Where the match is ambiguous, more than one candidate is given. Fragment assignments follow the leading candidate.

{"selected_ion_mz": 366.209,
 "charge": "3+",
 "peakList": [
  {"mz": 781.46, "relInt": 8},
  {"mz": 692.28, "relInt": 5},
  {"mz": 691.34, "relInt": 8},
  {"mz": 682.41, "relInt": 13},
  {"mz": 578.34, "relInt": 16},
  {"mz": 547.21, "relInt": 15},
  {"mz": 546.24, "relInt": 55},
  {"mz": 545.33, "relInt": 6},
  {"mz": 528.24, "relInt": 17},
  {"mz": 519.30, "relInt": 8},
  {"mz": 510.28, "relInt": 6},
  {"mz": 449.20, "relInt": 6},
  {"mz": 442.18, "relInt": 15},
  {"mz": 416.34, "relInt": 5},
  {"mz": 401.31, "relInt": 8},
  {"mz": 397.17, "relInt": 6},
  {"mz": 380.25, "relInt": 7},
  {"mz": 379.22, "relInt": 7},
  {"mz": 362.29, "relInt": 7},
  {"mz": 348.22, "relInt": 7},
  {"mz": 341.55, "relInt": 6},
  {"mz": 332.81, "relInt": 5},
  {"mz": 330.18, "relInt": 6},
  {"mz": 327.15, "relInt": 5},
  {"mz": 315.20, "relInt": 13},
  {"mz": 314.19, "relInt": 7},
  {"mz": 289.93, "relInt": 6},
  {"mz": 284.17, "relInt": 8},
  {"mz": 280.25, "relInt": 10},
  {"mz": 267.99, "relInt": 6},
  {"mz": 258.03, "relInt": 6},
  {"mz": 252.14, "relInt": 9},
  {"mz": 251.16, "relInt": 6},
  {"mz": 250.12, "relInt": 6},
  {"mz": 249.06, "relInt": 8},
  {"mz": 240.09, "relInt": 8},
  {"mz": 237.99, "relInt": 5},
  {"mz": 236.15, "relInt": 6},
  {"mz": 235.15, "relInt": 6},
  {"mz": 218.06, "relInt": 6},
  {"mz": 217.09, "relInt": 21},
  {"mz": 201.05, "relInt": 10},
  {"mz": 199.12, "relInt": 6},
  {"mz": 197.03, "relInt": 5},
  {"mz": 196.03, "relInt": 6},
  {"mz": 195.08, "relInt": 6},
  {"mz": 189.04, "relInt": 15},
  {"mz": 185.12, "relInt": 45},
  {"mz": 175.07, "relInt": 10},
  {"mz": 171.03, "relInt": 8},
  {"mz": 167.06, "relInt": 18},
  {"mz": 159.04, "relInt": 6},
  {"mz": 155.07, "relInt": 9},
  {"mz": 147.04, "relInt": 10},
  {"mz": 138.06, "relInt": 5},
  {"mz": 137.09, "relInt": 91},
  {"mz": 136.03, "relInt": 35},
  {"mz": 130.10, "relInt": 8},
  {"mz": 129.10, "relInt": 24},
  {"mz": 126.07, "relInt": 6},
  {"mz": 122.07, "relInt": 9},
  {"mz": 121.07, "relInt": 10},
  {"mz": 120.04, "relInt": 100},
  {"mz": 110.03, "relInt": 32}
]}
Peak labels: 185.12 y1+, 348.22 y2+, 449.20 y3+, 546.24 y4+, 682.41 y5+, 781.46 y6+, 167.06 y1-H2O+, 330.18 y2-H2O+, 136.03 imm Y, 547.21 y4+ 13C
Possible peptides:
#1 VSEVK(+8.01)PTYR(+10.01) (confident)
Mods: a heavy SILAC label on K5 and a heavy SILAC label on R9; Matched intensity: 24%; Stretches of unproven order: V1-E3

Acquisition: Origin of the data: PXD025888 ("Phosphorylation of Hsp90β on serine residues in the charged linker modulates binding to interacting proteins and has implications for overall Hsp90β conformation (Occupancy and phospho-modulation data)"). The biological source of the sample is Homo sapiens. Data acquired on Orbitrap Fusion. The fragment scans are low resolution (about ±0.5 m/z).